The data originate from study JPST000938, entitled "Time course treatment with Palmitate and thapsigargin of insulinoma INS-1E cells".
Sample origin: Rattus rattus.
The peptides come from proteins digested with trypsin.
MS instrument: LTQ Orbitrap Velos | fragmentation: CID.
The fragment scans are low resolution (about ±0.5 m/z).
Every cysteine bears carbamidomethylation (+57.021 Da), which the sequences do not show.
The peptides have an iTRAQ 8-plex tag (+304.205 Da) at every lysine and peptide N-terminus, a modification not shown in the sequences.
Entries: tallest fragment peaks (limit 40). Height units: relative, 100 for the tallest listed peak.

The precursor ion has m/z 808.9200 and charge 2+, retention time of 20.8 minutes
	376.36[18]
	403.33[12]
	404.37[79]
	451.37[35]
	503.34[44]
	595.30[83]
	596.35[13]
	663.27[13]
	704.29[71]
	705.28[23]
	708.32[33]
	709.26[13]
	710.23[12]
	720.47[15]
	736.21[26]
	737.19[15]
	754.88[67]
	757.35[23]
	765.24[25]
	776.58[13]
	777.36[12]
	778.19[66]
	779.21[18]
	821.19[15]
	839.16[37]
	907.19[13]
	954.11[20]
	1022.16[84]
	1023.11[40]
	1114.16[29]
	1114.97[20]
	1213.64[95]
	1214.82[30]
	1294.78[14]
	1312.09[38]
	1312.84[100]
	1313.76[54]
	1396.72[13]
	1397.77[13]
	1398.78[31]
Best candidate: VVCDEN[Deamidated]GSK
P(correct): 99%
Monoisotopic mass: 1615.8337 Da | Mass error: -5.1 ppm | Matched intensity: 49% | Bond coverage: 7 of 8 | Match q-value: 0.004 | Measured neutral mass: 1615.825 Da | Residues whose order the peaks leave open: G7-S8
Peak labels: 376.36 -> a1, 404.37 -> b1, 451.37 -> y1, 503.34 -> b2, 595.30 -> y3, 596.35 -> y3 isotope, 663.27 -> b3, 778.19 -> b4, 779.21 -> b4 isotope, 839.16 -> y5, 907.19 -> b5, 1022.16 -> b6, 1023.11 -> b6 isotope, 1213.64 -> y8, 1214.82 -> y8 isotope